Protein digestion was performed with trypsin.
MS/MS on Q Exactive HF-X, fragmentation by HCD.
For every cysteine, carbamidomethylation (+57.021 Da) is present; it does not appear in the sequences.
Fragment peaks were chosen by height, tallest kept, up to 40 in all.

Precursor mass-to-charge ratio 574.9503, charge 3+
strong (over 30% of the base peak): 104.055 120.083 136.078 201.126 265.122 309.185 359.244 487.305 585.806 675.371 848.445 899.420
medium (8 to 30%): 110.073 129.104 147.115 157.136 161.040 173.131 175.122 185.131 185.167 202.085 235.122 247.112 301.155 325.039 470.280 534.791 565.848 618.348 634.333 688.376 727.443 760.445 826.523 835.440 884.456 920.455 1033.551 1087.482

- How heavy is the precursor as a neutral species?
  The calculation (m/z − 1.00728) × 3 returns 1721.829 Da.

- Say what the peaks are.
  104.055 imm M | 110.073 imm H | 136.078 imm Y | 157.136 AI-CO internal | 175.122 y1 | 185.131 AI internal | 235.122 PH internal | 265.122 a2 | 359.244 y3 | 470.280 y4-NH3 | 487.305 y4 | 585.806 y10²⁺ | 618.348 y5 | 634.333 y11²⁺ | 675.371 y6 | 899.420 b7-H2O | 920.455 y8 | 1033.551 y9 | 1087.482 b9-H2O

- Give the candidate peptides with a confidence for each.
  EYYPHLNMGMQAIR
Conf.: 99%

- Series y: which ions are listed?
  y1, y3, y4, y5, y6, y8, y9, y10 and y11.

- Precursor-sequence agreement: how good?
  Expected m/z 574.9412; deviation +15.8 ppm.

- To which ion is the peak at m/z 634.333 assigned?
  The ion observed at m/z 634.333 is y11²⁺. It represents the last 11 residues (PHLNMGMQAIR), charge 2+.